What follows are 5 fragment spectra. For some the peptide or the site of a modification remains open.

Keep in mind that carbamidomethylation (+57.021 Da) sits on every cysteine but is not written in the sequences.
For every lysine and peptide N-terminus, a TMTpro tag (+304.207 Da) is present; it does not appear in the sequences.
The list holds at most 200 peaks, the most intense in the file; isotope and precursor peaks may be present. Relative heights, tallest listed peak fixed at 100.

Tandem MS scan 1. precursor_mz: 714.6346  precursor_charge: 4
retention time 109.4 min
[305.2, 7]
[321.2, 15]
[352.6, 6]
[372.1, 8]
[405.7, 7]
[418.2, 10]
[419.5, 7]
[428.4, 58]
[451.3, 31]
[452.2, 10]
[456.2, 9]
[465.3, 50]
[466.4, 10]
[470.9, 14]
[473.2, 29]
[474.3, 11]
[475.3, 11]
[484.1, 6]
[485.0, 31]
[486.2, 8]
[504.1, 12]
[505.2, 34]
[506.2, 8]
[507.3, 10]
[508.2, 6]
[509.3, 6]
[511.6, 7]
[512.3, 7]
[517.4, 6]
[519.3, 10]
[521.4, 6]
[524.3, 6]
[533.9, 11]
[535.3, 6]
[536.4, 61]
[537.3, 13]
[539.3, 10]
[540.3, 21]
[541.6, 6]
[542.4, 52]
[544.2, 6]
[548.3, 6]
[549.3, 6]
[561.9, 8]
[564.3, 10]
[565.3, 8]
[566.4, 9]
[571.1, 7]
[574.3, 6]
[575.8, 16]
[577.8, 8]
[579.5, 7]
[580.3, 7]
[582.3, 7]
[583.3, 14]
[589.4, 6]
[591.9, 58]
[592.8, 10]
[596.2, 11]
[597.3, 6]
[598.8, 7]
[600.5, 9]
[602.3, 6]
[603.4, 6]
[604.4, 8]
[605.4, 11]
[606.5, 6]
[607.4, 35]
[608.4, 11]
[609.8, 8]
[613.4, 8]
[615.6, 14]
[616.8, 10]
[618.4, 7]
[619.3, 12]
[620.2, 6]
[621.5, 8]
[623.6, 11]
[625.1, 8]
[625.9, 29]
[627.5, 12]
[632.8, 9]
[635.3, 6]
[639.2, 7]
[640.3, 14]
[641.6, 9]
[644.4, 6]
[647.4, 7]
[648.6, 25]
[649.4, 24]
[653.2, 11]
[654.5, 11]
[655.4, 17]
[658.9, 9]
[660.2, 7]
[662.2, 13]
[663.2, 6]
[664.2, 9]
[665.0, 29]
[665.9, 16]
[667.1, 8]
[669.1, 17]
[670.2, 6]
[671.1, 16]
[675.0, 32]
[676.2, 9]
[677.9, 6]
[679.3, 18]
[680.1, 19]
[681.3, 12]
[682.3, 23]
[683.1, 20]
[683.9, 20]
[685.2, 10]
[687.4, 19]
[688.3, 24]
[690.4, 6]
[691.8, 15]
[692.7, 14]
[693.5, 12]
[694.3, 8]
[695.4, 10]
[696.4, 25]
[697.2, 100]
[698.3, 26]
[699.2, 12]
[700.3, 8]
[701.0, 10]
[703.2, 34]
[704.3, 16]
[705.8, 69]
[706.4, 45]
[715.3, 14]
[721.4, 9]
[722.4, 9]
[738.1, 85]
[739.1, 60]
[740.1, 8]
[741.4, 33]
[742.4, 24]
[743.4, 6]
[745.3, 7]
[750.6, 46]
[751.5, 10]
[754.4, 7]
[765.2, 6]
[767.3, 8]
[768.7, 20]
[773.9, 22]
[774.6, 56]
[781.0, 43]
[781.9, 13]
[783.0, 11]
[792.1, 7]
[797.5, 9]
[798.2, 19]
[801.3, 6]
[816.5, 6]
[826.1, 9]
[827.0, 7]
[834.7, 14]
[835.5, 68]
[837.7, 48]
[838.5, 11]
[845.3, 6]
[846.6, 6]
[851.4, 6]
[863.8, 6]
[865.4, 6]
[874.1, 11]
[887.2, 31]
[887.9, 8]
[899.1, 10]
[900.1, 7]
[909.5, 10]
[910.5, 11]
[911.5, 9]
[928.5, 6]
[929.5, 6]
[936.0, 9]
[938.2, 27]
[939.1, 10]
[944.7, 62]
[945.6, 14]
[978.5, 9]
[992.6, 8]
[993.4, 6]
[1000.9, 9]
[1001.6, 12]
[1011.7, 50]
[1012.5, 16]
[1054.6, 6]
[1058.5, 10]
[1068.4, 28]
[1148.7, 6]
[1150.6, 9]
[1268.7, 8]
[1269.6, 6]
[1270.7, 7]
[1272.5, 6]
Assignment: unknown
Neutral mass: 2854.509 Da

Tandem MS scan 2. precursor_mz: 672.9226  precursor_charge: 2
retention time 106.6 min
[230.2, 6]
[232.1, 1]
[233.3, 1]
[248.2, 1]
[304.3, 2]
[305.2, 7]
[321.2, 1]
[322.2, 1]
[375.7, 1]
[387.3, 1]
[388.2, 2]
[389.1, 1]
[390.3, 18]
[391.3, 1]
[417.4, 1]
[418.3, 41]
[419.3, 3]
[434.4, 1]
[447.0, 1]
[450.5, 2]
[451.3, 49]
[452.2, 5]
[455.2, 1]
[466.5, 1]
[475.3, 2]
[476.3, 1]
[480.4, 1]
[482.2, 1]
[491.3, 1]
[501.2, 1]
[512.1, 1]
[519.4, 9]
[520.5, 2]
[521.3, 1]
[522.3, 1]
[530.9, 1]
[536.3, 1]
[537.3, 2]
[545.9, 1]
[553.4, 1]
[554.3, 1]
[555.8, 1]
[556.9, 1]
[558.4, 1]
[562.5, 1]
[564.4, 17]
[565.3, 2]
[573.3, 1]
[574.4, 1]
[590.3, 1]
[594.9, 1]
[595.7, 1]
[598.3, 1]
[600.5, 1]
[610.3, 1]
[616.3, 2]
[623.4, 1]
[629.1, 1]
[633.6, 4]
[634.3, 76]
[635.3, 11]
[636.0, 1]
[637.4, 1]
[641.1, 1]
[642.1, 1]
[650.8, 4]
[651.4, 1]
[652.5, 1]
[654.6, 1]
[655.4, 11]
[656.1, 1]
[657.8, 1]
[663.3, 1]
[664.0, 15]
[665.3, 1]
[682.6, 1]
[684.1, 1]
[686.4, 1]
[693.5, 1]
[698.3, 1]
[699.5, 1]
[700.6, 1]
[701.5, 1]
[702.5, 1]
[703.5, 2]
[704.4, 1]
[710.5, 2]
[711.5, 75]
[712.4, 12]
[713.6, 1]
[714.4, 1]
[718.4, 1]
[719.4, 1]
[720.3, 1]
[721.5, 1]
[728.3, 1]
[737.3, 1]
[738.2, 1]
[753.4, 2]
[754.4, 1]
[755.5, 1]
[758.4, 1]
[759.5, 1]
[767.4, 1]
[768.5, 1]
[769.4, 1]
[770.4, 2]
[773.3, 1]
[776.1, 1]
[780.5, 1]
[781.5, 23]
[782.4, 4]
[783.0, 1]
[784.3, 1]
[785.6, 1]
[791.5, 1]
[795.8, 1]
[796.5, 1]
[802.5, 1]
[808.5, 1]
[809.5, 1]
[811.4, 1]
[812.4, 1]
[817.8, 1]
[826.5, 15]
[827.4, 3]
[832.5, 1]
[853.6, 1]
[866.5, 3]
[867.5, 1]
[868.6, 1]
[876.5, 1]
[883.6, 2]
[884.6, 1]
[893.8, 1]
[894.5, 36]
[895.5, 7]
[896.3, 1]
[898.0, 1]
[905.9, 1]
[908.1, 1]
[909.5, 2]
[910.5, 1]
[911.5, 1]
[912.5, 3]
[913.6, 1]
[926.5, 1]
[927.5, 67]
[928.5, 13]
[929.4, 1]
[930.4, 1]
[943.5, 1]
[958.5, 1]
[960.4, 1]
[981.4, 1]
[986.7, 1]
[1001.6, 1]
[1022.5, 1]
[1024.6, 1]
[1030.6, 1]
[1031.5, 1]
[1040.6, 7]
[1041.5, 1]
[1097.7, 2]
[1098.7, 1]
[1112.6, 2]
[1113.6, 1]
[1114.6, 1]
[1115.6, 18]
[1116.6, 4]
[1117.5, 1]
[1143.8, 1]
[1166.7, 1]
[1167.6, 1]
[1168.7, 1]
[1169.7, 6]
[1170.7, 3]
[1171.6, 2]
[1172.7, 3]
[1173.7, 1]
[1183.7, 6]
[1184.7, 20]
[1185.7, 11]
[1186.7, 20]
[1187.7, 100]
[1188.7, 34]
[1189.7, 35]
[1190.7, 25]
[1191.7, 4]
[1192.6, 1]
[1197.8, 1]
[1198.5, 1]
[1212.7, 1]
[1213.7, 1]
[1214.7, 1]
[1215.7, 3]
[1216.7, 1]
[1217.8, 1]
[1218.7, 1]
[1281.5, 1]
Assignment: none found
Neutral mass: 1343.831 Da

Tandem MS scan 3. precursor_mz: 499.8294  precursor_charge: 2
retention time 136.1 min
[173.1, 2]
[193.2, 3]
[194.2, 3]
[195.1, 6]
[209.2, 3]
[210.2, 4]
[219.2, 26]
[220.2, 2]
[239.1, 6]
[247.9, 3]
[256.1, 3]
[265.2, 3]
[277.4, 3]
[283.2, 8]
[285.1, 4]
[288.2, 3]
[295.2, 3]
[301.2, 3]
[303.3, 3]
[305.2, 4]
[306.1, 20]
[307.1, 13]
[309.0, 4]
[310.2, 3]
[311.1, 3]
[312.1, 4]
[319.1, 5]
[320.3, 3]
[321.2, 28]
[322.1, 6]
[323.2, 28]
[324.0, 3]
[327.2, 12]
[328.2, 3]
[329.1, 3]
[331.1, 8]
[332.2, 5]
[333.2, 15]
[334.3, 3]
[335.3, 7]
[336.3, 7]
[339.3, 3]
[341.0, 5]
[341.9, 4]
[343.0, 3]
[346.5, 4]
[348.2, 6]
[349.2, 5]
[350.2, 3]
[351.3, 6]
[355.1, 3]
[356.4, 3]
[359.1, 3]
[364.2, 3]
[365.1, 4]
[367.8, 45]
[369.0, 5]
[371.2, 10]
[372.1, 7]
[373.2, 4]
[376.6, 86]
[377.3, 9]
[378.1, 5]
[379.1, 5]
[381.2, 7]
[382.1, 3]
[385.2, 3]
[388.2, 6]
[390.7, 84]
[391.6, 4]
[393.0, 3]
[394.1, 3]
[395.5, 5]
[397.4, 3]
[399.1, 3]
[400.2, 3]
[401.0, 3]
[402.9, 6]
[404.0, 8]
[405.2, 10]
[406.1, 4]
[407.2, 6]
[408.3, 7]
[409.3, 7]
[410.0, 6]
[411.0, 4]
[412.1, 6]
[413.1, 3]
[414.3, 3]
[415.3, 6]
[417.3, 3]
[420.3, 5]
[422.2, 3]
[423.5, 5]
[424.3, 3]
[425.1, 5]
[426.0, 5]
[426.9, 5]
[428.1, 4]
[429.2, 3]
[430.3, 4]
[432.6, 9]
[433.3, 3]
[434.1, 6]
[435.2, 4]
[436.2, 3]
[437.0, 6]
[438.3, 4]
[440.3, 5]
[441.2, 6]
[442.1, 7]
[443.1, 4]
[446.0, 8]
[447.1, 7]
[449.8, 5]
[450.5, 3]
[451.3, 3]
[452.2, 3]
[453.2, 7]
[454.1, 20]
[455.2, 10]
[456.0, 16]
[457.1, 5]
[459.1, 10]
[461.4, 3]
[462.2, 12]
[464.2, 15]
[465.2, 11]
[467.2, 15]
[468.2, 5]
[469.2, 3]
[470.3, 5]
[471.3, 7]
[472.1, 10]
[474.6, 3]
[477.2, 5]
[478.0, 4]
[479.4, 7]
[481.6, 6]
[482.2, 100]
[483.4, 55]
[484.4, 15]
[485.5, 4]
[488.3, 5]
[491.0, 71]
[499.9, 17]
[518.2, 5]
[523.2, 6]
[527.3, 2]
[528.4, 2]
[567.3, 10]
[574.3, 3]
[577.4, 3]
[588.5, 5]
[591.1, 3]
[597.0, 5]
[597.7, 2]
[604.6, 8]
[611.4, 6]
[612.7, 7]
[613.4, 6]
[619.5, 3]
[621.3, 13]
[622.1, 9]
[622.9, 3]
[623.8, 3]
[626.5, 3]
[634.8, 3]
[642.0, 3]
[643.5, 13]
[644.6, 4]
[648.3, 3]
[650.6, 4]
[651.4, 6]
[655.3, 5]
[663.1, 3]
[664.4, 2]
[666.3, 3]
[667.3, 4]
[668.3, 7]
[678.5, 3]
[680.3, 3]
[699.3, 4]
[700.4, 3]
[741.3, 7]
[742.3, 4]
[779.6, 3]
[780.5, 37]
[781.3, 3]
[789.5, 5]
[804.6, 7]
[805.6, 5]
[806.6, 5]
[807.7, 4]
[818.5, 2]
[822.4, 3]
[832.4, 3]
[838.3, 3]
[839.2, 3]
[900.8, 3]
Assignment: unidentified
Neutral mass: 997.644 Da

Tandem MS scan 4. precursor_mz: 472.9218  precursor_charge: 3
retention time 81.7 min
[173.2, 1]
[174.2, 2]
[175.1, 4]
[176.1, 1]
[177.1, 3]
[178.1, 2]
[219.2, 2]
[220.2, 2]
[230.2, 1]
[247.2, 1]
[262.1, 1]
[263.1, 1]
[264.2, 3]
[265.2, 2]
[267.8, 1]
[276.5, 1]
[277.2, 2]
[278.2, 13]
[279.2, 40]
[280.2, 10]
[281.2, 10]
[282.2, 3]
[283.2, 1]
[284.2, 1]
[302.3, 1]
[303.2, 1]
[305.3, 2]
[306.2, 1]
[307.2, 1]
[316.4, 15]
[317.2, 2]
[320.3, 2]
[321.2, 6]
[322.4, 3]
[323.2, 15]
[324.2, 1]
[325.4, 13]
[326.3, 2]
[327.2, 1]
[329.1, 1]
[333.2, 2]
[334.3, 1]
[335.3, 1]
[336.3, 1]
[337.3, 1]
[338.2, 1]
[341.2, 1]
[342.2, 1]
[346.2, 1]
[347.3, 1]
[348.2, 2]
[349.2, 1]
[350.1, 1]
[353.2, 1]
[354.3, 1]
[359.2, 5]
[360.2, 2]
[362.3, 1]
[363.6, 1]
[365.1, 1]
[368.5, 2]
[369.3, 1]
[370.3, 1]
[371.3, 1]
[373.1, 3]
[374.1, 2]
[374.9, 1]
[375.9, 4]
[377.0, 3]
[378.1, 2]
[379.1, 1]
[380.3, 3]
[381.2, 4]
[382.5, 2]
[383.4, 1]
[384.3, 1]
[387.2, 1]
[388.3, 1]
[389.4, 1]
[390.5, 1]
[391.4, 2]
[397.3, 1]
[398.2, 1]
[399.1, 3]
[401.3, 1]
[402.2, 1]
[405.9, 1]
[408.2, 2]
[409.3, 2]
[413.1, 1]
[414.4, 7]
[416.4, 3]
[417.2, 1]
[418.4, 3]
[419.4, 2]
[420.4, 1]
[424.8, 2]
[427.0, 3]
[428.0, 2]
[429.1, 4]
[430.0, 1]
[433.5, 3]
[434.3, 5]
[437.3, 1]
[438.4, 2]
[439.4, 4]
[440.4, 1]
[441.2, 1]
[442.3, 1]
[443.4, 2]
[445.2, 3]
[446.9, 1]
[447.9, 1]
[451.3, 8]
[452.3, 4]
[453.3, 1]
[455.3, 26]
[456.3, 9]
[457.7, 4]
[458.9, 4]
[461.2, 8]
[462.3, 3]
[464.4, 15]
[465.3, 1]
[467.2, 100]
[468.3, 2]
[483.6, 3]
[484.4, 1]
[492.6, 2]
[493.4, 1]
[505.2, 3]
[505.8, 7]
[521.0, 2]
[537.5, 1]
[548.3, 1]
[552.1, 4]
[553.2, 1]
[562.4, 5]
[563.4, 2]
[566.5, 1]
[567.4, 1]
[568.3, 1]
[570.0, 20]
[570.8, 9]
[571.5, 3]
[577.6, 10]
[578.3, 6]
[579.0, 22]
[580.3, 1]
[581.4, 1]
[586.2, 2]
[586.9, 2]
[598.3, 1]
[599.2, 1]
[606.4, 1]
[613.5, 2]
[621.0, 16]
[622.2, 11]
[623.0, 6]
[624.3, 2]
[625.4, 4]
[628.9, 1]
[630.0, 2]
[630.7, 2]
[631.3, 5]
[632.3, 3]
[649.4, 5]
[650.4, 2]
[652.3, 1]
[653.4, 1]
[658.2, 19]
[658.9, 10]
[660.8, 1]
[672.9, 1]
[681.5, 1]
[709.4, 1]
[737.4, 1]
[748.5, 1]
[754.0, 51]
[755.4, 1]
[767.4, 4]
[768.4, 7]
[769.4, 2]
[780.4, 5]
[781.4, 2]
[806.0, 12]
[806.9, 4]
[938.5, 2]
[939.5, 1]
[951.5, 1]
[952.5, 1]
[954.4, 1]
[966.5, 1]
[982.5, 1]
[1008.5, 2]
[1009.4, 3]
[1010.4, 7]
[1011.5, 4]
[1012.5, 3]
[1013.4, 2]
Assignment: no peptide assigned
Neutral mass: 1415.744 Da

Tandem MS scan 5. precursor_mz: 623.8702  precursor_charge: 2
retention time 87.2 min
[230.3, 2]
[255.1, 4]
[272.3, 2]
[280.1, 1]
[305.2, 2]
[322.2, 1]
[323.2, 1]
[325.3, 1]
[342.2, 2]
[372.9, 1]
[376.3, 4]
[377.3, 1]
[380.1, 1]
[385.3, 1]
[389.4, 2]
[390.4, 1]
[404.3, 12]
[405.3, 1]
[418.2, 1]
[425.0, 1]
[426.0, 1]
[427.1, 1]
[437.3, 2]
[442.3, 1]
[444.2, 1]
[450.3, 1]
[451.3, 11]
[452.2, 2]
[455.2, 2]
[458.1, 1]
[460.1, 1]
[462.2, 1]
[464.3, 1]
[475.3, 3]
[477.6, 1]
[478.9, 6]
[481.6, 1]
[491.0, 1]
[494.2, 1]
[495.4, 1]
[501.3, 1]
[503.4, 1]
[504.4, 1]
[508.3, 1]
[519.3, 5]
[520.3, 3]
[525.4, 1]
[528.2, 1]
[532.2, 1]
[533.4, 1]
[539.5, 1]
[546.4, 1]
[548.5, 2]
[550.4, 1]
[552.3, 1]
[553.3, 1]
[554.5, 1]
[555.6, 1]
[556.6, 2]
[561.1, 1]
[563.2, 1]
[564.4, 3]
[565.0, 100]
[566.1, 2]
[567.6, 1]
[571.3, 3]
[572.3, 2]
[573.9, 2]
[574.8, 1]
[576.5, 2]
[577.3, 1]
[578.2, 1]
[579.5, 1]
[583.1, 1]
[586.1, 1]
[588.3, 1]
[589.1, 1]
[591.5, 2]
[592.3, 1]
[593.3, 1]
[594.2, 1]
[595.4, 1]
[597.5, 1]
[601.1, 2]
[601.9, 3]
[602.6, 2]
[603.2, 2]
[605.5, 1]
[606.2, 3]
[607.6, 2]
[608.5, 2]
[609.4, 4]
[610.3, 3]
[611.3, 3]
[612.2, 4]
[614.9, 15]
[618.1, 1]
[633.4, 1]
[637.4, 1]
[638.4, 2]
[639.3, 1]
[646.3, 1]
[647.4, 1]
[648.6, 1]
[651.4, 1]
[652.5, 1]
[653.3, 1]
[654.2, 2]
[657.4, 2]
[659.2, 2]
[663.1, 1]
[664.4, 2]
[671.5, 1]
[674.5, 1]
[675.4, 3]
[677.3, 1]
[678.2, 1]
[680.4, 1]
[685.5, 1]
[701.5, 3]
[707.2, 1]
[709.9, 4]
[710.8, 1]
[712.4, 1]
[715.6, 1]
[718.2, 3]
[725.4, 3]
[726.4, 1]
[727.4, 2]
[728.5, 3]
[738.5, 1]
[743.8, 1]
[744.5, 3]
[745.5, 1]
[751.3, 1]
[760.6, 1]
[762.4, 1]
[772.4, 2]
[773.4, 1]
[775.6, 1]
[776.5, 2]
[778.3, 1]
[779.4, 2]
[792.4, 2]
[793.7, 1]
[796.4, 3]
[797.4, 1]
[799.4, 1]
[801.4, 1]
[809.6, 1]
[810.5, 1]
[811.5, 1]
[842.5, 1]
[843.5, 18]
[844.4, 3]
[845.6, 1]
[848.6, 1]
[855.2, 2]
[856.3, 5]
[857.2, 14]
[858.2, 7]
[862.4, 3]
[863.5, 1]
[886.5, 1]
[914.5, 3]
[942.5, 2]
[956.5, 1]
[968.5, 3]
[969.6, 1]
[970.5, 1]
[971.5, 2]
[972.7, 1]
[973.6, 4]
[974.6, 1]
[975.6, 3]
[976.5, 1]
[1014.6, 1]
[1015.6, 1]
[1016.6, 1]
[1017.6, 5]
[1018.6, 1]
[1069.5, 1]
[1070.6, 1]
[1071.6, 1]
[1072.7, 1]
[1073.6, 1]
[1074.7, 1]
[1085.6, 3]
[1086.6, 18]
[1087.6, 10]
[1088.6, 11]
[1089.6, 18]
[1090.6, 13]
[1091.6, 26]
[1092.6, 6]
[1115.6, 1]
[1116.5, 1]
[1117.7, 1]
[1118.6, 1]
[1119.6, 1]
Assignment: unknown
Neutral mass: 1245.726 Da

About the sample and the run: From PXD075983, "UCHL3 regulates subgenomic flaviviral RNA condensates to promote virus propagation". Species sampled: Homo sapiens. The study asks which host proteins associate with Zika virus subgenomic flaviviral RNA (sfRNA) during infection. HEK293 cells expressing a BoxB-tagged sfRNA or a control RNA motif together with the BASU biotin ligase were infected with Zika virus or mock-infected, and biotinylated proteins were captured on streptavidin and quantified by isobaric-labelled LC-MS/MS. Biotin-labelled proteins captured on streptavidin magnetic beads, eluted by boiling, digested, TMT labelled, peptides fractionated; LC-MS/MS on Q Exactive Orbitrap. Sample details: strain: HEK293; material: streptavidin pulldown of cell lysate; extract: biotinylated proteins (BASU proximity labelling, streptavidin enrichment); mixed conditions: ZIKV sfRNA-BoxB or control RNA motif, Zika virus or mock infection. Peptides were generated by digestion with trypsin. MS instrument: Q Exactive HF | fragmentation: CID. Fragment m/z values are accurate only to about 0.5.